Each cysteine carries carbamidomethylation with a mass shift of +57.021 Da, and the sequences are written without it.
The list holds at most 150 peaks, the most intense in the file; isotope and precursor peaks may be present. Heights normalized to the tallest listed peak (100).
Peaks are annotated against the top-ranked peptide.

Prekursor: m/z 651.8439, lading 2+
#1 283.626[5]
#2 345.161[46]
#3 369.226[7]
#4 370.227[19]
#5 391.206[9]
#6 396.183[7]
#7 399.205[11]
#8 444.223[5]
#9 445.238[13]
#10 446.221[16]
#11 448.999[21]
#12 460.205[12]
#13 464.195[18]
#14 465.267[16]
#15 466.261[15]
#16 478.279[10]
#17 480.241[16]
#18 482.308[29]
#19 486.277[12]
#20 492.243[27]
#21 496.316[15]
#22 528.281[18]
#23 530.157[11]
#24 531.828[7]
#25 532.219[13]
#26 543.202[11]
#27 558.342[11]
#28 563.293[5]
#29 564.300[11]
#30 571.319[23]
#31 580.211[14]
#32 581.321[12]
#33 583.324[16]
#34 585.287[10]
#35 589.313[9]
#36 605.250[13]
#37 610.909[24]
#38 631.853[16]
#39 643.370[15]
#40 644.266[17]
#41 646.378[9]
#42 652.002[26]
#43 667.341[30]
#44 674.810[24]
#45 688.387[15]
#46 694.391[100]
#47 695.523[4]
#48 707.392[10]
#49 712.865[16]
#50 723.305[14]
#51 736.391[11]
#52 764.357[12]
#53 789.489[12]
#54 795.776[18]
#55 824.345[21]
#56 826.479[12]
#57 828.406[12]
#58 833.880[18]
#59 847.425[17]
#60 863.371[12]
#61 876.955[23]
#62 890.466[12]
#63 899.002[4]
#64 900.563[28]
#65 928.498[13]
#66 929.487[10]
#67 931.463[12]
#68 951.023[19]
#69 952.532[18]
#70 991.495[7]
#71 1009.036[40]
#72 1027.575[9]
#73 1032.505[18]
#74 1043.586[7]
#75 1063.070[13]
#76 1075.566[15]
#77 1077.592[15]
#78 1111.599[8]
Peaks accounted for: 369.226 y3, 482.308 y4, 694.391 y6, 928.498 y8, 1075.566 y9, 444.223 b5-H2O
Peptide call: AGVFSFPDLPPR, probability 90%
Formula: C62H91N15O16
Theoretical neutral mass: 1301.6768 Da
Error: -2.7 ppm
Intensity explained: 14%
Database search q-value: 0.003
Species: Caulobacter vibrioides
Measured neutral mass: 1301.673 Da

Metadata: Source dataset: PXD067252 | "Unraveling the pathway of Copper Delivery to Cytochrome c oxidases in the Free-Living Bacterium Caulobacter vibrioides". Sample organism: Caulobacter vibrioides NA1000. Conditions of this sample: strain: NA1000; material: whole cells. Proteins were digested with trypsin. Recorded on timsTOF Pro.